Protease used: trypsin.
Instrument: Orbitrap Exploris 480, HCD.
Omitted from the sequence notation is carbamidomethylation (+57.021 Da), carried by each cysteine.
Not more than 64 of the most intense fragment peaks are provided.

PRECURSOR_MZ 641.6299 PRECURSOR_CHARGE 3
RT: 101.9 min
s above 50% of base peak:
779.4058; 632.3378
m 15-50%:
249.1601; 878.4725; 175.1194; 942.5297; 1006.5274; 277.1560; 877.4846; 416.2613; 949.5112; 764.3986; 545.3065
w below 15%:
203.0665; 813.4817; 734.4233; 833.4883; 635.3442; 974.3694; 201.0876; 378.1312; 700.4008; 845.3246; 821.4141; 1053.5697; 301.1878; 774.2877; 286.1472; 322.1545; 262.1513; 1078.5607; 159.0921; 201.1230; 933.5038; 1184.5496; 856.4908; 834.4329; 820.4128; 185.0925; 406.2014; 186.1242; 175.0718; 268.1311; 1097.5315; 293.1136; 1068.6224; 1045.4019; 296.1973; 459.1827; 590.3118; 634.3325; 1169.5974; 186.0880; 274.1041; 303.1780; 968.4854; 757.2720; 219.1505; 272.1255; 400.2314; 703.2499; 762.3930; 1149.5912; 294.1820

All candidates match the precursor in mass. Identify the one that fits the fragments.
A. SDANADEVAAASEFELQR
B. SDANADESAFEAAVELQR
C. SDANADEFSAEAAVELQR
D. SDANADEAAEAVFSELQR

D

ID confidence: firm
Explained peaks:
y1: 175.12
y2: 303.18
y3: 416.26
y4: 545.31
y5: 632.34
y6: 779.41
y7: 878.47
y8: 949.51
y9: 1078.56
y10: 1149.59
b2: 203.07
b3: 274.10
b5: 459.18
b7: 703.25
b8: 774.29
b9: 845.32
b10: 974.37
b11: 1045.40
y2-NH3: 286.15
b8-NH3: 757.27
a2: 175.07
internal AN: 186.09
internal EA: 201.09
internal EAA: 272.13